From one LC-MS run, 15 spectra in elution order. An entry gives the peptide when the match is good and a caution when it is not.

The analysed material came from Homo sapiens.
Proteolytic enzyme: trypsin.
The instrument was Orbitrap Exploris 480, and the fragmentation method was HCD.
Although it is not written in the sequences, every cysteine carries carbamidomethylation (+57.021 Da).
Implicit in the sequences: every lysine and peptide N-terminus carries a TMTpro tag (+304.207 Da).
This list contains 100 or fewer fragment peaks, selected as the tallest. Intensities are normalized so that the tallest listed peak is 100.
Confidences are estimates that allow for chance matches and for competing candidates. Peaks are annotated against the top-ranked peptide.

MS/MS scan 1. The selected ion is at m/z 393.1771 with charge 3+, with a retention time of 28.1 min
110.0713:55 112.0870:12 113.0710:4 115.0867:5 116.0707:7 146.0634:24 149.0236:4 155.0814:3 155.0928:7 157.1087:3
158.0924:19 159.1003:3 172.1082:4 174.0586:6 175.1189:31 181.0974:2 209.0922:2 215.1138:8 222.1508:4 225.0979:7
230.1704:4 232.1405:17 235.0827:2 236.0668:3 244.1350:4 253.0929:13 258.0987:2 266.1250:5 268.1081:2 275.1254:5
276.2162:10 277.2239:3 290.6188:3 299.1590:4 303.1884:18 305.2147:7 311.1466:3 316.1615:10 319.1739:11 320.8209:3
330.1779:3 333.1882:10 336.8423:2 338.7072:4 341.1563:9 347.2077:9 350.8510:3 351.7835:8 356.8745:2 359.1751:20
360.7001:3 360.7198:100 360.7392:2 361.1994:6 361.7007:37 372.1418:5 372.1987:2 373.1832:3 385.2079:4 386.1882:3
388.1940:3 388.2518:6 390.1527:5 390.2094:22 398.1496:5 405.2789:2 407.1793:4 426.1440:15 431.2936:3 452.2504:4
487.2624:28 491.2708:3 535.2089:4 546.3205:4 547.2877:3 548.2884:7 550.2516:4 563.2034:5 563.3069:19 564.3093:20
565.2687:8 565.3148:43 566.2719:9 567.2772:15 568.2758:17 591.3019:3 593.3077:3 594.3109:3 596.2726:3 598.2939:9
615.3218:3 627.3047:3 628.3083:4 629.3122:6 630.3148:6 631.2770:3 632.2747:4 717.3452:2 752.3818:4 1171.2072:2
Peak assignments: no ion series assigned
Ranking: unknown

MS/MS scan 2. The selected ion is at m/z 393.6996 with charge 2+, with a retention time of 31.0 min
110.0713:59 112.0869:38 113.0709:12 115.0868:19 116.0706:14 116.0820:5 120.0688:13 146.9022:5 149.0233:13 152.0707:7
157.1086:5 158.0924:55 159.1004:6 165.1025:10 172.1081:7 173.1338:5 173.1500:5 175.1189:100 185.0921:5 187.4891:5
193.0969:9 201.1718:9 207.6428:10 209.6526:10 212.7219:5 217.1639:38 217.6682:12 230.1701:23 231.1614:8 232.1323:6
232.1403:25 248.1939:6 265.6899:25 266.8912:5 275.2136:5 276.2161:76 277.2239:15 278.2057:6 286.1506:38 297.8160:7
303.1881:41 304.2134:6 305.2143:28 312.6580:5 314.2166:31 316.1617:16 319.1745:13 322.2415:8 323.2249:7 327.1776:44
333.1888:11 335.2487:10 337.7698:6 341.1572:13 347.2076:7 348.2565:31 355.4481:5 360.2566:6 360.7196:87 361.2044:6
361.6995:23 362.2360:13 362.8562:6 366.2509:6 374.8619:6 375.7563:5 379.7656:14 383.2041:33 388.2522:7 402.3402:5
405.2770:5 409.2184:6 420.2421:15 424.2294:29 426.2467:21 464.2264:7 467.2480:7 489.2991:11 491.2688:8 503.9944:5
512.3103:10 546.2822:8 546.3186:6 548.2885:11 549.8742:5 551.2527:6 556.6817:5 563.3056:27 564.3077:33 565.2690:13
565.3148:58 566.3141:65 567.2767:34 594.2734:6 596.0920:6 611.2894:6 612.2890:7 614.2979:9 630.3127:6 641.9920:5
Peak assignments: no ion series assigned
Ranking: unassigned

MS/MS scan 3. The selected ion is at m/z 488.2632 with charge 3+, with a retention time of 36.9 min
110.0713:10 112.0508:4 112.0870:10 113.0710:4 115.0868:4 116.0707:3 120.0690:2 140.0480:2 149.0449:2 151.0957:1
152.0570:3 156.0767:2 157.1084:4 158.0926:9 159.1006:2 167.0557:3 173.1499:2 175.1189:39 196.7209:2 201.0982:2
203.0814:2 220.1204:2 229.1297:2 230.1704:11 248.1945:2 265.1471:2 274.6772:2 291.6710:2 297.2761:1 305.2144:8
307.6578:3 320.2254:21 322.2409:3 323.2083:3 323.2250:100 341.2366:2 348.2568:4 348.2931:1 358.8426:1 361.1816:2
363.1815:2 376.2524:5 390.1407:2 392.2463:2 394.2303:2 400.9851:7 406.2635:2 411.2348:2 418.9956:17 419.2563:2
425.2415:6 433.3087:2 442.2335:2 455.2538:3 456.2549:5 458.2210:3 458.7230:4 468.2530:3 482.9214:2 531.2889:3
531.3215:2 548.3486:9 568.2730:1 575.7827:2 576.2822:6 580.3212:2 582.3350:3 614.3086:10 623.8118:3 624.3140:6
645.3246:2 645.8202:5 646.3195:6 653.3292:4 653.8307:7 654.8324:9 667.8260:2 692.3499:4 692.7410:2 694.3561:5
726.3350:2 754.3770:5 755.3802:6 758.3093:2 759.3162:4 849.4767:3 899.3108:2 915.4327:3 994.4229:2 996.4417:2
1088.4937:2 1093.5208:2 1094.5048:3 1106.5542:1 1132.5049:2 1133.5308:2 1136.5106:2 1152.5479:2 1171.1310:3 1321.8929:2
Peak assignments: no ion series assigned
Ranking: no peptide assigned

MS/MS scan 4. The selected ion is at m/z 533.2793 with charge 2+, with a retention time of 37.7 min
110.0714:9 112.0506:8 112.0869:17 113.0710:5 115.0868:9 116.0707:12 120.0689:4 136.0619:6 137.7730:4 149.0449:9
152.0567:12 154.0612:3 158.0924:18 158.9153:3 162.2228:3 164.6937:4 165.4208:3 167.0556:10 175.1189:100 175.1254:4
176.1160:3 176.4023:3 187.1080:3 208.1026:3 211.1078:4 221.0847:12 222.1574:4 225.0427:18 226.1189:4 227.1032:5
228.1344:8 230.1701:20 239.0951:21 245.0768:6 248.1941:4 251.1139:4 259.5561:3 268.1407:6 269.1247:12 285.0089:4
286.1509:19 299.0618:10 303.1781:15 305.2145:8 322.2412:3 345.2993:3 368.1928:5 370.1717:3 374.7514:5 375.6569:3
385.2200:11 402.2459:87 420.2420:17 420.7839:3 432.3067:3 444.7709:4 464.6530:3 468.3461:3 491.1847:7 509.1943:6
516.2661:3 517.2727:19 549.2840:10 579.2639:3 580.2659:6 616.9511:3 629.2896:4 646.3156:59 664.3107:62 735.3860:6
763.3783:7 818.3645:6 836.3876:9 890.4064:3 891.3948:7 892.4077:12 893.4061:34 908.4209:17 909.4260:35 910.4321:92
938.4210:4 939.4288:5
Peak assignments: no ion series assigned
Ranking: unknown

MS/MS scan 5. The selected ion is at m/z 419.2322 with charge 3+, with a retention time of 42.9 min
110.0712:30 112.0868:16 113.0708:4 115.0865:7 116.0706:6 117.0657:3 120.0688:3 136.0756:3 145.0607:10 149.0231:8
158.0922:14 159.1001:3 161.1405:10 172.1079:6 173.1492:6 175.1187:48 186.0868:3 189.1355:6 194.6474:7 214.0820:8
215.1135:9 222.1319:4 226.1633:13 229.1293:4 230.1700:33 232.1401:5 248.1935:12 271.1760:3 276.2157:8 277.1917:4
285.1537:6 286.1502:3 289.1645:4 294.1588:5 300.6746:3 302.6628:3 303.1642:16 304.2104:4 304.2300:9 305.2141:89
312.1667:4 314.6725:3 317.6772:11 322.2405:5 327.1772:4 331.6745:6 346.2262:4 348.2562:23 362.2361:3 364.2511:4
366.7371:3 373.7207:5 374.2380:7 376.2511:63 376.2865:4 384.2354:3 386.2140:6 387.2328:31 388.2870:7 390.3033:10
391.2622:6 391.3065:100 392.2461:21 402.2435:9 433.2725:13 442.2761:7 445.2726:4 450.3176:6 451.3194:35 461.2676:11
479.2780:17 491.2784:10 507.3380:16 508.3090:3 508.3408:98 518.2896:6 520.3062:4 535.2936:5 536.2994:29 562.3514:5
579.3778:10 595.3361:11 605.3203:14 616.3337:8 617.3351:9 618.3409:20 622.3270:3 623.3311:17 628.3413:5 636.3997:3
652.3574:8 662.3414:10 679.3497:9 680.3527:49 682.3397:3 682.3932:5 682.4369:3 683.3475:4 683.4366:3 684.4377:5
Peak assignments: no ion series assigned
Ranking: no confident match

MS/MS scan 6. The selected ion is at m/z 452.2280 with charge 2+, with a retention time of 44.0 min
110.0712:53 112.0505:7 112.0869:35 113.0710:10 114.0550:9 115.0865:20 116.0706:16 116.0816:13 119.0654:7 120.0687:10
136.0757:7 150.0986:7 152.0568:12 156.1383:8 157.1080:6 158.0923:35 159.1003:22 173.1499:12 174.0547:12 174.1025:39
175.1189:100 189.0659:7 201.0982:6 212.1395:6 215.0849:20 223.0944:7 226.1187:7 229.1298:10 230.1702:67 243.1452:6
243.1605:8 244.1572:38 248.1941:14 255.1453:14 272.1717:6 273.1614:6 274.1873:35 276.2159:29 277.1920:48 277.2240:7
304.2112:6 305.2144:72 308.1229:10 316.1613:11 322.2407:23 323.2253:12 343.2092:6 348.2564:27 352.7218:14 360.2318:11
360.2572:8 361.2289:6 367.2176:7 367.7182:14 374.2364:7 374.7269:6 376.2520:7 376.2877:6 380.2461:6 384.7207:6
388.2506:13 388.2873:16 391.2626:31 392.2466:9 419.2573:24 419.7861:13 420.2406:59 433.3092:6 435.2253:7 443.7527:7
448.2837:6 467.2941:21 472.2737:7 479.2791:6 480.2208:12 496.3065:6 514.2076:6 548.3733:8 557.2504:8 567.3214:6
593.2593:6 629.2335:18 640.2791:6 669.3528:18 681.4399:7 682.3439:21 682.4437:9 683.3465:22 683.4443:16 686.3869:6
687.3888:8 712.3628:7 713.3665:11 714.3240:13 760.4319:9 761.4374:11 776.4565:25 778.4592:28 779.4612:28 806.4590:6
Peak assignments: no ion series assigned
Ranking: no peptide assigned

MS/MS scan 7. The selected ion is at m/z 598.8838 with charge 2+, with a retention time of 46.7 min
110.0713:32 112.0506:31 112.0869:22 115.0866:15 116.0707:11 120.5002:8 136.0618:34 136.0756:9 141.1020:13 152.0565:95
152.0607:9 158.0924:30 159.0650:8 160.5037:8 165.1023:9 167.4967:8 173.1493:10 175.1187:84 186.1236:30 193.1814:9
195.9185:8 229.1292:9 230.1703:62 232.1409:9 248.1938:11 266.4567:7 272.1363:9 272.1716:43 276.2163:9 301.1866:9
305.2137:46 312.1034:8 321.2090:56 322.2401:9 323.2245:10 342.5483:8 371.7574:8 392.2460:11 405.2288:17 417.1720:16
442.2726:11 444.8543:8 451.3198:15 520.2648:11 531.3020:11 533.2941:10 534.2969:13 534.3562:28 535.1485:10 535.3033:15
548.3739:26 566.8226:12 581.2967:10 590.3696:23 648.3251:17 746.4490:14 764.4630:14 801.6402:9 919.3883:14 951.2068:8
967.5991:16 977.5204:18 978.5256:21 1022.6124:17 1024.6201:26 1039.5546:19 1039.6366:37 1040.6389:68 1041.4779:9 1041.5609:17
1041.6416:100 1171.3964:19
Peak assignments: no ion series assigned
Ranking: unassigned

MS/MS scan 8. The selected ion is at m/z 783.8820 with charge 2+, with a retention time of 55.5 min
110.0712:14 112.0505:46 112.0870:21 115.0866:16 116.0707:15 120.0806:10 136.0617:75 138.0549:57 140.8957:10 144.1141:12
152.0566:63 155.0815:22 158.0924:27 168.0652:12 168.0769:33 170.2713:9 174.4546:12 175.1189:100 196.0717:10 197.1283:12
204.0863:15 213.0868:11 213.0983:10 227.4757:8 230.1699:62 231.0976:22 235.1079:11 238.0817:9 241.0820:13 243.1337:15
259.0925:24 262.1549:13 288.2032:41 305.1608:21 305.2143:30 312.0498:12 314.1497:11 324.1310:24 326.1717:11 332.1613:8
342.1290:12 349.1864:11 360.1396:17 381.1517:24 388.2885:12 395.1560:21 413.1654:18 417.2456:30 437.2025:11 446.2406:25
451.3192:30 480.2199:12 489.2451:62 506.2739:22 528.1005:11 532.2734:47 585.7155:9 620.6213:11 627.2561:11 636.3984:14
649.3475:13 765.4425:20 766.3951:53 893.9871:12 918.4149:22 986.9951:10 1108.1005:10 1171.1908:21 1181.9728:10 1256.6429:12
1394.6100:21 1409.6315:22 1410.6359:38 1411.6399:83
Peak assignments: y1 = 175.12, y2 = 288.20, y3 = 417.25, y4 = 532.27, y8 = 918.41, b4 = 649.35, y1-NH3 = 158.09, immonium R-NH3 = 112.09, cleaved tag = 305.21
Ranking:
- GSAEAAEDDEIR	0.75

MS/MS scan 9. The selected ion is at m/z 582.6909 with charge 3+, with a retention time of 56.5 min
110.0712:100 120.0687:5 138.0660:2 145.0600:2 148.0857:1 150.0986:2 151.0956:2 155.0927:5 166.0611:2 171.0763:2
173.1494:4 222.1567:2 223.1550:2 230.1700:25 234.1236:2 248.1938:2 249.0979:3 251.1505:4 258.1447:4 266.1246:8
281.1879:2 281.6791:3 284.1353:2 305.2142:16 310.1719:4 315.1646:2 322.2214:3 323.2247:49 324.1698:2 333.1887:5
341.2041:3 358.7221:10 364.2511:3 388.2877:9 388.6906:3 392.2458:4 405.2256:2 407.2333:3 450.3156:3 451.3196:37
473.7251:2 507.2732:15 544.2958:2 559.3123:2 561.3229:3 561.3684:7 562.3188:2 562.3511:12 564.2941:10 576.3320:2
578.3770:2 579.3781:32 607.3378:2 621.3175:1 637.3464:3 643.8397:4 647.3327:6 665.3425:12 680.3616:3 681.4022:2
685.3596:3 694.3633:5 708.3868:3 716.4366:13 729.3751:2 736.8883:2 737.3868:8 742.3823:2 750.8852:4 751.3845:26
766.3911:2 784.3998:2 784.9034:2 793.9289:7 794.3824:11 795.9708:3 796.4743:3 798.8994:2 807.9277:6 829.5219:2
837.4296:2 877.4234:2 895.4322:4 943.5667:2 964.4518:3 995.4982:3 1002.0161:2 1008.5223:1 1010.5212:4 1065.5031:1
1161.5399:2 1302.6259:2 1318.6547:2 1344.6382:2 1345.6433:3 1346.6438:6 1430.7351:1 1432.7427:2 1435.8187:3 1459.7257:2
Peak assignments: no ion series assigned
Ranking: none found

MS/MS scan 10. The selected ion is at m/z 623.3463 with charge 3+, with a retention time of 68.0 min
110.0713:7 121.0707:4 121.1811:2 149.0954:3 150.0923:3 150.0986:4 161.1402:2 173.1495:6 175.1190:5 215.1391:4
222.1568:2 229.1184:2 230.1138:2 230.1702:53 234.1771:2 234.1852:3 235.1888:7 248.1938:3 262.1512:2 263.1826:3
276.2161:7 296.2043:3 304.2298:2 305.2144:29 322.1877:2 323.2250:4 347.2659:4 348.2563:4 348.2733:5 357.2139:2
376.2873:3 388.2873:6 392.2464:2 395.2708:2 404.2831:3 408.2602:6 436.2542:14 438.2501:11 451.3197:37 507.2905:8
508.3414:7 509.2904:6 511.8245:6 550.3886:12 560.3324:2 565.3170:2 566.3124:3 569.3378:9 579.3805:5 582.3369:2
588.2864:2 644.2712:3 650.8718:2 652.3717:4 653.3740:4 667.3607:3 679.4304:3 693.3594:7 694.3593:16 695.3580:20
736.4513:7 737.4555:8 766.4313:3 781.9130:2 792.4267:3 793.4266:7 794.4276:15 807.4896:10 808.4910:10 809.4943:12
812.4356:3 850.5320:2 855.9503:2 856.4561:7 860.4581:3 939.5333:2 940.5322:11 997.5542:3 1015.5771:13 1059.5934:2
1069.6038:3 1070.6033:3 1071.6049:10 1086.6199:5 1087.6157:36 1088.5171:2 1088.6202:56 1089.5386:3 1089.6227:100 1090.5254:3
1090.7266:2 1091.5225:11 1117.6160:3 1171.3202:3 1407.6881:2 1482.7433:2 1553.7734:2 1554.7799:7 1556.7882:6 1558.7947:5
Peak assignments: no ion series assigned
Ranking: no confident match

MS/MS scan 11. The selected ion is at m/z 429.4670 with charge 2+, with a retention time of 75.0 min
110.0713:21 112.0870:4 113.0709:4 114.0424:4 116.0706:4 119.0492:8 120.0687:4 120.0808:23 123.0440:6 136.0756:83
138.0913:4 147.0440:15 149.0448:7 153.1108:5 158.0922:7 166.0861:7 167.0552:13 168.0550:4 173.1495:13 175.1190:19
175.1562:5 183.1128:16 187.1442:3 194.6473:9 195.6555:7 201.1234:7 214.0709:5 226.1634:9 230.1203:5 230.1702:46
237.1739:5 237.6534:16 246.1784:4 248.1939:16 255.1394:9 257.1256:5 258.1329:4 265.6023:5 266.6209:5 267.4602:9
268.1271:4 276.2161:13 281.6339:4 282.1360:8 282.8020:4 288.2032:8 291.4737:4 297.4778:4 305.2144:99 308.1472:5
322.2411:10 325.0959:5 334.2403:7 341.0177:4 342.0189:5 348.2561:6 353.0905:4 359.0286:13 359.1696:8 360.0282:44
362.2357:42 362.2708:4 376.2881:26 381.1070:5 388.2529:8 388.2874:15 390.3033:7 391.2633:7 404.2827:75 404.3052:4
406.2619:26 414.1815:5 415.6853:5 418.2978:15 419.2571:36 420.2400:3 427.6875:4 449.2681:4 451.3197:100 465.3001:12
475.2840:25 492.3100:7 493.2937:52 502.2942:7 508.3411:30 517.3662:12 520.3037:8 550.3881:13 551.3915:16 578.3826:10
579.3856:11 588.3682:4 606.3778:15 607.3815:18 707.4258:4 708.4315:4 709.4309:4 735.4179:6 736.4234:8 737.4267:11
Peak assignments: no ion series assigned
Ranking: none found

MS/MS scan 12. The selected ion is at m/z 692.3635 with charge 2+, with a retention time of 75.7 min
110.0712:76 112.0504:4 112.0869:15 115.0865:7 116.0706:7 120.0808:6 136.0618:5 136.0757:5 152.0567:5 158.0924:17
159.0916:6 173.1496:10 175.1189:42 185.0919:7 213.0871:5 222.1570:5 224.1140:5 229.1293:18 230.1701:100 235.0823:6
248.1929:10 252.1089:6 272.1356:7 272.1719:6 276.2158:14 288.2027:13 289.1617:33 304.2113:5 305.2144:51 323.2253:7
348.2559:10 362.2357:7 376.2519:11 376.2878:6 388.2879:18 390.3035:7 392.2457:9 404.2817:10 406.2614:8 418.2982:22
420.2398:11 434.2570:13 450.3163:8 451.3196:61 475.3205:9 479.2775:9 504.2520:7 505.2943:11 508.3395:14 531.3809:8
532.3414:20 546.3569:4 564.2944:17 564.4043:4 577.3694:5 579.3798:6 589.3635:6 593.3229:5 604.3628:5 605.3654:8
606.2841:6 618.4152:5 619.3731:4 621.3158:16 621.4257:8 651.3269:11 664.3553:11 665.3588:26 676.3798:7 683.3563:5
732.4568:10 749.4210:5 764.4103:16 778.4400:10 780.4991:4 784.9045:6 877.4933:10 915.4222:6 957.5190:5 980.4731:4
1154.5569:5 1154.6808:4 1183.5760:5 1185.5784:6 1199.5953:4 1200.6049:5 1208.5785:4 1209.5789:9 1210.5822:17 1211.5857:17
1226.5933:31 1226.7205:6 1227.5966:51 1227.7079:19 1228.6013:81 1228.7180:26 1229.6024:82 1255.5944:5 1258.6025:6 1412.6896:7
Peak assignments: y1 = 175.12, y3 = 289.16, y6 = 606.28, b1 = 392.25, b2 = 479.28, b3 = 665.36, b4 = 778.44, y1-NH3 = 158.09, y3-NH3 = 272.14, prec-H2O^2+ = 683.36, immonium R-NH3 = 112.09, immonium W = 159.09, cleaved tag = 305.21
Ranking:
- SSWLSTEGGR	0.65

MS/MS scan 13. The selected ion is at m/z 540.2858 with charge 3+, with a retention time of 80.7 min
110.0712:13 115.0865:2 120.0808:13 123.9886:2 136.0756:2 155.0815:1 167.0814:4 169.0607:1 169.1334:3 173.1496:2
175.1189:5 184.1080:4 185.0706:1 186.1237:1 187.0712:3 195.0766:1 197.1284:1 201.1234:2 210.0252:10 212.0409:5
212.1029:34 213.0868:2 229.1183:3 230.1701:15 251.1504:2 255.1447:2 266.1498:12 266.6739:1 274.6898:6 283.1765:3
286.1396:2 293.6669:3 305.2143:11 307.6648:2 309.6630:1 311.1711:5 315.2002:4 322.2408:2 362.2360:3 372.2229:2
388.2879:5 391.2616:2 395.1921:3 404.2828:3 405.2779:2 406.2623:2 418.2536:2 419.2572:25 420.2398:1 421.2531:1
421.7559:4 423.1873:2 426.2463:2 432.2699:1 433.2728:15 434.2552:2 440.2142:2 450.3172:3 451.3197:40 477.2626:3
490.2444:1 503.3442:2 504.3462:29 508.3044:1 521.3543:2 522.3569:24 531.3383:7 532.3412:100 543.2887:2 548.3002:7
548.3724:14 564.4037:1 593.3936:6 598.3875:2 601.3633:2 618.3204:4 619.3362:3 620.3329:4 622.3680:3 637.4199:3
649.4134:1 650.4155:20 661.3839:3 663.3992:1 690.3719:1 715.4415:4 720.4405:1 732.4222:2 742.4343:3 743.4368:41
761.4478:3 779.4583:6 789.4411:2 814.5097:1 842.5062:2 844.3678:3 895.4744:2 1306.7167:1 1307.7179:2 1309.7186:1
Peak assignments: y1 = 451.32, b1 = 419.26, b2 = 548.30, b3 = 619.34, b4 = 732.42, a1 = 391.26, cleaved tag = 305.21
Ranking:
- NEALM[Oxidation]ECK	0.40

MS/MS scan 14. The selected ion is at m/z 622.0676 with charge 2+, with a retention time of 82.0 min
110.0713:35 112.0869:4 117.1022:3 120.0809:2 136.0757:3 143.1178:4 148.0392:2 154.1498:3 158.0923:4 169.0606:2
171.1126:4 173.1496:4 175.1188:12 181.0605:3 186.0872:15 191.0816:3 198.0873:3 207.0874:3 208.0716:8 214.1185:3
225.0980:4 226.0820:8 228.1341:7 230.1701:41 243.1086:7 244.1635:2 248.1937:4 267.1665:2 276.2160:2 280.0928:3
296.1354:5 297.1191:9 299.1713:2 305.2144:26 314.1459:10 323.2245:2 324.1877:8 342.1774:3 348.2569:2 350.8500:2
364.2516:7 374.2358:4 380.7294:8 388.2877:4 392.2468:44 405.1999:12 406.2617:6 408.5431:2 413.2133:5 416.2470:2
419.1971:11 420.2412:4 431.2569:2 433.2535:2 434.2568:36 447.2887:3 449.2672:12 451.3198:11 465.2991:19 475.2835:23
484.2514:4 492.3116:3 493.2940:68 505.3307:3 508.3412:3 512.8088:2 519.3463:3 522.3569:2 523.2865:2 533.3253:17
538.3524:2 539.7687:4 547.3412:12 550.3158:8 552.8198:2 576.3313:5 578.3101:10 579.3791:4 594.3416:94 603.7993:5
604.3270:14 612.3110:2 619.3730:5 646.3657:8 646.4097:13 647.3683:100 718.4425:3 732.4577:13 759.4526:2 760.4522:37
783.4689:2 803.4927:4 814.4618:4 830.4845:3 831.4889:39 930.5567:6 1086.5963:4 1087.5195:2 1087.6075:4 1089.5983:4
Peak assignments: no ion series assigned
Ranking: unassigned

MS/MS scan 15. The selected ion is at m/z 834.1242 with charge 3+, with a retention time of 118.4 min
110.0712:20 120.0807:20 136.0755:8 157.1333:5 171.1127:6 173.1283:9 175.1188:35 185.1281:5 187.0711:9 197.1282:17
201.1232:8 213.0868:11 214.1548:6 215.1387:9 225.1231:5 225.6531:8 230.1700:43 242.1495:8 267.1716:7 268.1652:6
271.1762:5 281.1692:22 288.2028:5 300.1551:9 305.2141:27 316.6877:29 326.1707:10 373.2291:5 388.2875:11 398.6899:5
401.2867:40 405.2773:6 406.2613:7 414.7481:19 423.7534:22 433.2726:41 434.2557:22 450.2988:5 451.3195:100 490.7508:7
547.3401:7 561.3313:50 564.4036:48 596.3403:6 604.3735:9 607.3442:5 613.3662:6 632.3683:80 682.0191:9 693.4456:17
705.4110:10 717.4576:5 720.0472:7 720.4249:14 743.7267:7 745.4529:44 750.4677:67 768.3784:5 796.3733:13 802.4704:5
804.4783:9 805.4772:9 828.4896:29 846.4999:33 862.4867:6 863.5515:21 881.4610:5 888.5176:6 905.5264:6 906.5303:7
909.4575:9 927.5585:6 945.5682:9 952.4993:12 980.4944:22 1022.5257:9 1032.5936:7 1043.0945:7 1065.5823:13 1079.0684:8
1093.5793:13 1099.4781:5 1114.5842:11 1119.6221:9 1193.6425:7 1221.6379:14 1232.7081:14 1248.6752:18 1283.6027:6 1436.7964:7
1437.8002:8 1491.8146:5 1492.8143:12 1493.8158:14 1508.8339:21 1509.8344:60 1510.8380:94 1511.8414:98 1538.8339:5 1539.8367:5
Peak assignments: no ion series assigned
Ranking: not identified
Some peaks fit a peptide that may have been co-isolated: QQALTVSTDPEHRFELALQLGELK [z=4] - y1 = 451.32, b2 = 561.33, y2 = 564.40, b3 = 632.37, y3 = 693.45, b4 = 745.45, y4 = 750.47, b5 = 846.50, y5 = 863.55, b6 = 945.57, b9 = 1248.68